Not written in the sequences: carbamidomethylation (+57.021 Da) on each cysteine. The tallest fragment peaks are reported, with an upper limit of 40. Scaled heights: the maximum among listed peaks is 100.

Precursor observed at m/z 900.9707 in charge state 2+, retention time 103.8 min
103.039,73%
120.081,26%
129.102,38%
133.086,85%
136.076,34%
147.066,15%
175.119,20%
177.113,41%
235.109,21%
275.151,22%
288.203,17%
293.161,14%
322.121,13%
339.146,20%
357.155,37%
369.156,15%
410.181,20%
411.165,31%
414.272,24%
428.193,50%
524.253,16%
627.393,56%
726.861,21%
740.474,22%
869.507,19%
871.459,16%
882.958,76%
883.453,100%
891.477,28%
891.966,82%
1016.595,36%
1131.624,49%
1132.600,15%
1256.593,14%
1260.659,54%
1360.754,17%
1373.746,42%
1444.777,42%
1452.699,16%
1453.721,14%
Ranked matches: {"[Acetyl]-QWALEDFEIGRPLGK": "very strong"}
Modifications: acetylation on the N-terminus
Precursor mass error: +3.4 ppm
Intensity explained: 48%
Backbone bonds with an ion: 8 of 14
Organism: Homo sapiens
Matched peaks: 120.081 is imm. F; 129.102 is y1-H2O; 339.146 is b2-H2O; 357.155 is b2; 410.181 is b3-H2O; 411.165 is b3-NH3; 414.272 is y4; 428.193 is b3; 524.253 is b4-NH3; 627.393 is y6; 740.474 is y7; 891.966 is p-H2O++; 1016.595 is y9; 1131.624 is y10; 1260.659 is y11; 1373.746 is y12; 1444.777 is y13

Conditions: The sample was taken from Homo sapiens. Recorded for this sample: material: cultured breast cancer cells. The proteins were cleaved with trypsin. The technique used to fragment the peptides was HCD.